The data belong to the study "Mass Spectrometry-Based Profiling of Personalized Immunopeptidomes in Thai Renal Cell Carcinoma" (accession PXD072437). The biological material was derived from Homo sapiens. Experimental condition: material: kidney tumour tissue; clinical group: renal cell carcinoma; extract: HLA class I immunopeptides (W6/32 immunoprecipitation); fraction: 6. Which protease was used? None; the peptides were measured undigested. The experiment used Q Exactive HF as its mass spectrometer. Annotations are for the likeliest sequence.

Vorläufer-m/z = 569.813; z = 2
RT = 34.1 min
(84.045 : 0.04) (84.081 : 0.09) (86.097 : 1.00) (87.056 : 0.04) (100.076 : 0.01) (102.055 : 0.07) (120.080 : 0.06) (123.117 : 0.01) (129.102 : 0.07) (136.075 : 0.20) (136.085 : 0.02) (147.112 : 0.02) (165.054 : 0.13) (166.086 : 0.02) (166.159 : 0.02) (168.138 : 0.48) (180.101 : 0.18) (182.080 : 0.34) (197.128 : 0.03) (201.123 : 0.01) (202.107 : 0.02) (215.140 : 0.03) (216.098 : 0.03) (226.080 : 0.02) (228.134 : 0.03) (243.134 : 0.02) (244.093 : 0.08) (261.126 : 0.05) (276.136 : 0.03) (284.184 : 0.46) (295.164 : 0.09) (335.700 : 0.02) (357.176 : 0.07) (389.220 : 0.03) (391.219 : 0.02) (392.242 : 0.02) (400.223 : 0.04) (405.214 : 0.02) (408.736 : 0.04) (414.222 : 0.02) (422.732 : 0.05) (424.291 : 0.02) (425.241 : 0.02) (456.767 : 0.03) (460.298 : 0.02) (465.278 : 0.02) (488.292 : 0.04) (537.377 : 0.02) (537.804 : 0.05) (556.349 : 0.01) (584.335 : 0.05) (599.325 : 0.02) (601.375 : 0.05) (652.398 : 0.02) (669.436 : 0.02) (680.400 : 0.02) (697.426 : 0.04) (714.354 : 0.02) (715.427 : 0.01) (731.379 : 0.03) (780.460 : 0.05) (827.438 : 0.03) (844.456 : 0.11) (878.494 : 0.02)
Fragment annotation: 182.08 [y1], 295.16 [y2], 878.49 [y7], 261.13 [b2], 389.22 [b3], 488.29 [b4], 601.38 [b5], 844.46 [b7], 422.73 [b7 2+], 197.13 [b2-CH4SO], 424.29 [b4-CH4SO], 537.38 [b5-CH4SO], 780.46 [b7-CH4SO], 827.44 [b7-NH3], 414.22 [b7-NH3 2+], 215.14 [internal-EL-CO], 216.10 [internal-NE-CO], 226.08 [internal-NE-H2O], 228.13 [internal-LN], 243.13 [internal-EL], 244.09 [internal-NE], 276.14 [internal-M[Oxidation]K], 357.18 [internal-LNE], 84.05 [imm(E-H2O)], 84.08 [imm(K-NH3)], 86.10 [imm(L/I)], 87.06 [imm(N)], 102.06 [imm(E)], 136.08 [imm(Y)]
Hits:
* LM[Oxidation]KVLNELY	99%
PTMs: oxidation on M2 | Elemental formula: C52H87N11O15S | Intensity explained: 57% | Bond coverage: 6 of 8 | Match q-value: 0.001 | Neutral mass: 1137.611 Da | Stretches of unproven order: L1-M2, N6-E7